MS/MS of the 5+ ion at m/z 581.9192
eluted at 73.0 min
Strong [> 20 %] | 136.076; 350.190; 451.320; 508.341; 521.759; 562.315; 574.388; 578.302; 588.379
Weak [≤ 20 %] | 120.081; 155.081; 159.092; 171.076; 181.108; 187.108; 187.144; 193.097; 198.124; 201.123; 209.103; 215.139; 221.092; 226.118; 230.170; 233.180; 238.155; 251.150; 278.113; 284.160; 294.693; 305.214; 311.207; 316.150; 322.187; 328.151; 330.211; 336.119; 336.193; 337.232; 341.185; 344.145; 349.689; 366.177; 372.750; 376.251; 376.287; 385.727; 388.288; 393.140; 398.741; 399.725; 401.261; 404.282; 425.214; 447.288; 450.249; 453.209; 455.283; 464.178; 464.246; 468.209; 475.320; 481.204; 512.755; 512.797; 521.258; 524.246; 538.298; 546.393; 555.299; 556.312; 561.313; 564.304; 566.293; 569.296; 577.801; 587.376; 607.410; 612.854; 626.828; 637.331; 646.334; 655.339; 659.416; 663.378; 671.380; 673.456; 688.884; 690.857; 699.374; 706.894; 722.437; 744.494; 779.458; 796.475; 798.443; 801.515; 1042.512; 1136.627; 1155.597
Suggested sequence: [+304.2071]-AADHVEDLPGALSTLSDLHAHK[+304.2071] (high, 99%)
Modifications: a TMTpro tag on the N-terminus and a TMTpro tag on K22
Theoretical neutral mass: 2904.5591 Da
Precursor mass error: +0.2 ppm
Matched intensity: 58%
Backbone bonds with an ion: 21 of 21
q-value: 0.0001
Assignments:
  451.320 y_1+
  588.379 y_2+
  294.693 y_2++
  659.416 y_3+
  330.211 y_3++
  796.475 y_4+
  398.741 y_4++
  455.283 y_5++
  512.797 y_6++
  556.312 y_7++
  612.854 y_8++
  663.378 y_9++
  706.894 y_10++
  376.251 b_1+
  447.288 b_2+
  562.315 b_3+
  699.374 b_4+
  350.190 b_4++
  798.443 b_5+
  399.725 b_5++
  464.246 b_6++
  1042.512 b_7+
  521.759 b_7++
  1155.597 b_8+
  578.302 b_8++
  626.828 b_9++
  655.339 b_10++
  690.857 b_11++
  341.185 b_4-H2O++
  512.755 b_7-H2O++
  569.296 b_8-H2O++
  646.334 b_10-H2O++
  671.380 a_4+
  155.081 PG internal
  181.108 HA-CO internal
  187.144 TL-CO internal
  201.123 LS internal
  209.103 HA internal
  215.139 TL internal
  226.118 PGA internal
  251.150 LH internal
  316.150 LSD internal
  322.187 LHA internal
  344.145 VED internal
  366.177 HVE internal
  453.209 SDLH internal
  481.204 DHVE internal
  305.214 whole tag

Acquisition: The origin of the sample is Rattus norvegicus. The sample: strain: Wistar (RjHan:WI), male; material: liver; fraction: 2. Digestion enzyme: trypsin. Fragmentation by HCD; spectra measured on Q Exactive HF.